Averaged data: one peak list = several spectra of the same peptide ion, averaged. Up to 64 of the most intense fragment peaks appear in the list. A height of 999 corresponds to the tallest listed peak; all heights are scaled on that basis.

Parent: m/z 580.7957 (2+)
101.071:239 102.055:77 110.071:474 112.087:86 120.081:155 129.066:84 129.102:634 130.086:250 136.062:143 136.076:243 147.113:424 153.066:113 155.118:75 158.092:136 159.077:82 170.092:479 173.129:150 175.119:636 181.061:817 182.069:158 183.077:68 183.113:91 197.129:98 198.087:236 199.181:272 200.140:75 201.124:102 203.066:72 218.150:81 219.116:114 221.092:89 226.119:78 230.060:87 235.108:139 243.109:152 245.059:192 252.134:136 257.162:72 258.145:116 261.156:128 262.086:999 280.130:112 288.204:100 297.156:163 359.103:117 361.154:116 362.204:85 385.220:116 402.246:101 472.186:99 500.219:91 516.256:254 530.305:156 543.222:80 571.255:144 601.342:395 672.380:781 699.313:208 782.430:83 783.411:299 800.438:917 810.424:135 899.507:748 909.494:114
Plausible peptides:
* NM[Oxidation]VQAAQNLR: 0.99
PTMs: oxidation on M2
Elemental formula: C46H81N17O16S
Bond coverage: 8 of 9
Protein match: 5-methyltetrahydropteroyltriglutamate--homocysteine methyltransferase (metE, P25665)
Residues: 742-751
Explained peaks:
101.071 239 imm Q
102.055 77 unknown
110.071 474 unknown
112.087 86 imm R-NH3
120.081 155 unknown
129.066 84 unknown
129.102 634 unknown
130.086 250 unknown
136.062 143 unknown
136.076 243 unknown
147.113 424 unknown
153.066 113 unknown
155.118 75 unknown
158.092 136 y1-NH3
159.077 82 unknown
170.092 479 unknown
173.129 150 unknown
175.119 636 y1
181.061 817 unknown
182.069 158 unknown
183.077 68 unknown
183.113 91 unknown
197.129 98 unknown
198.087 236 b2-CH4SO
199.181 272 unknown
200.140 75 unknown
201.124 102 unknown
203.066 72 unknown
218.150 81 unknown
219.116 114 unknown
221.092 89 unknown
226.119 78 unknown
230.060 87 unknown
235.108 139 unknown
243.109 152 internal-QN
245.059 192 b2-NH3
252.134 136 unknown
257.162 72 unknown
258.145 116 unknown
261.156 128 unknown
262.086 999 b2
280.130 112 unknown
288.204 100 y2
297.156 163 b3-CH4SO
359.103 117 unknown
361.154 116 b3
362.204 85 unknown
385.220 116 y3-NH3
402.246 101 y3
472.186 99 b4-NH3
500.219 91 unknown
516.256 254 unknown
530.305 156 y4
543.222 80 b5-NH3
571.255 144 unknown
601.342 395 y5
672.380 781 y6
699.313 208 unknown
782.430 83 unknown
783.411 299 y7-NH3
800.438 917 y7
810.424 135 unknown
899.507 748 y8
909.494 114 unknown

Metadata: The sample was prepared from Escherichia coli. MS2 fragmentation method: HCD.